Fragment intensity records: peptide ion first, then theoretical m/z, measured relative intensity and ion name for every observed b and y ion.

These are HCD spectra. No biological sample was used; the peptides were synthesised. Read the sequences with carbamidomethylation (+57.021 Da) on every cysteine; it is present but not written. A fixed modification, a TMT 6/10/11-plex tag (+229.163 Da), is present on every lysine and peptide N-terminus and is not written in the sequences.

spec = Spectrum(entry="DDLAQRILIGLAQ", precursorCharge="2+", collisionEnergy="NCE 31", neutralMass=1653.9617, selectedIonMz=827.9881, ms2=[
    (147.076, 22.0, "y1"),
    (218.114, 18.0, "y2"),
    (331.198, 3.0, "y3"),
    (345.197, 22.0, "b1"),
    (388.219, 6.0, "y4"),
    (460.224, 59.0, "b2"),
    (464.756, 11.0, "b6(2+)"),
    (501.303, 5.0, "y5"),
    (521.298, 3.0, "b7(2+)"),
    (573.308, 7.0, "b3"),
    (577.840, 24.0, "b8(2+)"),
    (614.387, 2.0, "y6"),
    (634.382, 38.0, "b9(2+)"),
    (644.345, 7.0, "b4"),
    (662.893, 27.0, "b10(2+)"),
    (719.435, 76.0, "b11(2+)"),
    (754.954, 100.0, "b12(2+)"),
    (772.404, 4.0, "b5"),
    (883.572, 3.0, "y8"),
    (928.505, 3.0, "b6"),
    (1041.589, 3.0, "b7"),
    (1082.668, 7.0, "y10"),
    (1154.673, 8.0, "b8"),
    (1195.752, 37.0, "y11"),
    (1267.757, 10.0, "b9"),
    (1310.779, 13.0, "y12"),
    (1324.779, 4.0, "b10"),
    (1437.863, 4.0, "b11"),
    (1508.900, 6.0, "b12")
])

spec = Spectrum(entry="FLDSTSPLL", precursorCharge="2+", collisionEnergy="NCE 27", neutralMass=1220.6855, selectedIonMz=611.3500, ms2=[
    (132.102, 4.0, "y1"),
    (245.186, 4.0, "y2"),
    (342.239, 87.0, "y3"),
    (429.271, 5.0, "y4"),
    (605.350, 6.0, "b3"),
    (692.382, 5.0, "b4"),
    (793.429, 21.0, "b5"),
    (880.461, 100.0, "b6"),
    (1090.598, 8.0, "b8")
])

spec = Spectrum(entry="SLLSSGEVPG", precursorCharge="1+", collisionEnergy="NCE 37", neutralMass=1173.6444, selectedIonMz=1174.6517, ms2=[
    (173.092, 5.0, "y2"),
    (317.202, 39.0, "b1"),
    (430.286, 57.0, "b2"),
    (543.370, 48.0, "b3"),
    (630.402, 29.0, "b4"),
    (717.434, 16.0, "b5"),
    (774.456, 36.0, "b6"),
    (903.498, 100.0, "b7"),
    (1002.567, 11.0, "b8")
])

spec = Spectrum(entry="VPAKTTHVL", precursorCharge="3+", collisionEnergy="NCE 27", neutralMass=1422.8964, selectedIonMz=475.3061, ms2=[
    (132.102, 5.6, "y1"),
    (231.170, 15.7, "y2"),
    (329.239, 6.7, "b1"),
    (368.229, 5.6, "y3"),
    (427.797, 9.0, "b4(2+)"),
    (478.321, 10.1, "b5(2+)"),
    (528.845, 100.0, "b6(2+)"),
    (548.340, 6.7, "y8(2+)"),
    (597.374, 91.0, "b7(2+)")
])

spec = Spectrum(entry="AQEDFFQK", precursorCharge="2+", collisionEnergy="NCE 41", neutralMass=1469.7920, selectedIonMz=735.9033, ms2=[
    (301.207, 45.0, "b1"),
    (376.276, 38.0, "y1"),
    (429.266, 29.0, "b2"),
    (504.334, 25.0, "y2"),
    (558.308, 19.0, "b3"),
    (651.403, 20.0, "y3"),
    (673.335, 100.0, "b4"),
    (798.471, 21.0, "y4"),
    (820.404, 29.0, "b5"),
    (913.498, 7.0, "y5"),
    (967.472, 14.0, "b6"),
    (1042.541, 5.0, "y6"),
    (1095.531, 7.0, "b7"),
    (1170.599, 3.0, "y7")
])

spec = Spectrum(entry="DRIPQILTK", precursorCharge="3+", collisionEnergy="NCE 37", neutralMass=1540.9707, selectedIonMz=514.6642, ms2=[
    (239.165, 2.0, "y2(2+)"),
    (251.153, 50.0, "b2(2+)"),
    (295.707, 1.0, "y3(2+)"),
    (307.695, 6.0, "b3(2+)"),
    (345.197, 11.0, "b1"),
    (356.221, 11.0, "b4(2+)"),
    (376.276, 38.0, "y1"),
    (420.250, 51.0, "b5(2+)"),
    (464.805, 6.0, "y6(2+)"),
    (476.793, 29.0, "b6(2+)"),
    (477.323, 100.0, "y2"),
    (501.298, 12.0, "b2"),
    (521.347, 1.0, "y7(2+)"),
    (533.335, 27.0, "b7(2+)"),
    (583.858, 11.0, "b8(2+)"),
    (590.407, 82.0, "y3"),
    (599.398, 19.0, "y8(2+)"),
    (614.382, 5.0, "b3"),
    (703.492, 33.0, "y4"),
    (711.435, 3.0, "b4"),
    (831.550, 5.0, "y5"),
    (839.494, 11.0, "b5"),
    (928.603, 17.0, "y6"),
    (952.578, 8.0, "b6"),
    (1041.687, 4.0, "y7"),
    (1065.662, 6.0, "b7"),
    (1166.709, 3.0, "b8")
])

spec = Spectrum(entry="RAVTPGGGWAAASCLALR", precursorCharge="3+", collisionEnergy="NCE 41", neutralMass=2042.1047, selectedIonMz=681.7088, ms2=[
    (175.119, 75.0, "y1"),
    (193.639, 7.0, "b1(2+)"),
    (229.158, 5.0, "b2(2+)"),
    (278.692, 5.0, "b3(2+)"),
    (288.203, 11.0, "y2"),
    (329.216, 14.0, "b4(2+)"),
    (359.240, 21.0, "y3"),
    (386.271, 16.0, "b1"),
    (406.253, 17.0, "b6(2+)"),
    (434.764, 29.0, "b7(2+)"),
    (457.308, 9.0, "b2"),
    (463.274, 66.0, "b8(2+)"),
    (472.324, 27.0, "y4"),
    (556.314, 73.0, "b9(2+)"),
    (591.833, 56.0, "b10(2+)"),
    (627.351, 31.0, "b11(2+)"),
    (632.355, 26.0, "y5"),
    (657.424, 14.0, "b4"),
    (662.870, 11.0, "b12(2+)"),
    (706.386, 5.0, "b13(2+)"),
    (719.387, 76.0, "y6"),
    (790.424, 79.0, "y7"),
    (811.499, 7.0, "b6"),
    (861.461, 100.0, "y8"),
    (868.520, 14.0, "b7"),
    (925.542, 80.0, "b8"),
    (932.498, 78.0, "y9"),
    (1111.621, 6.0, "b9"),
    (1118.578, 6.0, "y10"),
    (1175.599, 3.0, "y11"),
    (1289.642, 5.0, "y13"),
    (1386.695, 4.0, "y14")
])

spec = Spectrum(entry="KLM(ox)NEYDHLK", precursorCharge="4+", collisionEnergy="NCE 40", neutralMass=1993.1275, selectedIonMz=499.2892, ms2=[
    (294.218, 9.0, "b1(2+)"),
    (313.713, 24.0, "y3(2+)"),
    (350.760, 13.0, "b2(2+)"),
    (371.226, 4.0, "y4(2+)"),
    (376.276, 100.0, "y1"),
    (424.277, 7.0, "b3(2+)"),
    (452.758, 2.0, "y5(2+)"),
    (481.299, 7.0, "b4(2+)"),
    (489.360, 81.0, "y2"),
    (545.820, 10.0, "b5(2+)"),
    (574.301, 1.0, "y7(2+)"),
    (587.428, 3.0, "b1"),
    (626.419, 13.0, "y3"),
    (684.865, 14.0, "b7(2+)"),
    (700.512, 1.0, "b2"),
    (741.446, 7.0, "y4"),
    (904.509, 2.0, "y5"),
    (1147.594, 5.0, "y7")
])

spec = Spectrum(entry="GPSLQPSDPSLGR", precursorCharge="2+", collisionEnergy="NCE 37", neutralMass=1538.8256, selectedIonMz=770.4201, ms2=[
    (175.119, 8.0, "y1"),
    (232.140, 2.0, "y2"),
    (287.192, 7.0, "b1"),
    (345.224, 1.0, "y3"),
    (471.276, 7.0, "b3"),
    (529.309, 100.0, "y5"),
    (584.361, 12.0, "b4"),
    (712.419, 25.0, "b5"),
    (828.421, 7.0, "y8"),
    (896.504, 2.0, "b7"),
    (956.480, 1.0, "y9"),
    (1011.531, 30.0, "b8"),
    (1253.648, 2.0, "y12"),
    (1365.721, 2.0, "b12")
])

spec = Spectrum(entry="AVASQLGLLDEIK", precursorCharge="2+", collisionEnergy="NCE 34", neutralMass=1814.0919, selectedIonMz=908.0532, ms2=[
    (301.207, 38.0, "b1"),
    (376.276, 100.0, "y1"),
    (400.276, 46.0, "b2"),
    (471.313, 31.0, "b3"),
    (489.360, 21.0, "y2"),
    (558.345, 12.0, "b4"),
    (618.402, 49.0, "y3"),
    (686.403, 65.0, "b5"),
    (733.429, 25.0, "y4"),
    (799.488, 30.0, "b6"),
    (846.513, 25.0, "y5"),
    (856.509, 17.0, "b7"),
    (969.593, 23.0, "b8"),
    (1016.619, 44.0, "y7"),
    (1129.703, 21.0, "y8"),
    (1197.704, 31.0, "b10"),
    (1257.762, 10.0, "y9"),
    (1326.747, 16.0, "b11"),
    (1344.794, 15.0, "y10"),
    (1415.831, 19.0, "y11"),
    (1514.899, 11.0, "y12")
])

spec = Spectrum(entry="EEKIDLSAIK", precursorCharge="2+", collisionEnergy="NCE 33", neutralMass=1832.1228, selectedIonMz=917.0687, ms2=[
    (359.213, 13.0, "b1"),
    (376.276, 100.0, "y1"),
    (488.255, 17.0, "b2"),
    (489.360, 26.0, "y2"),
    (537.316, 18.0, "b5(2+)"),
    (560.397, 19.0, "y3"),
    (637.374, 5.0, "b7(2+)"),
    (647.429, 23.0, "y4"),
    (672.892, 20.0, "b8(2+)"),
    (673.445, 27.0, "y8(2+)"),
    (729.434, 21.0, "b9(2+)"),
    (737.966, 39.0, "y9(2+)"),
    (760.513, 92.0, "y5"),
    (845.513, 24.0, "b3"),
    (875.540, 22.0, "y6"),
    (958.597, 15.0, "b4"),
    (988.624, 13.0, "y7"),
    (1073.624, 69.0, "b5"),
    (1186.708, 10.0, "b6"),
    (1273.740, 9.0, "b7"),
    (1344.777, 15.0, "b8"),
    (1457.862, 14.0, "b9"),
    (1474.925, 4.0, "y9")
])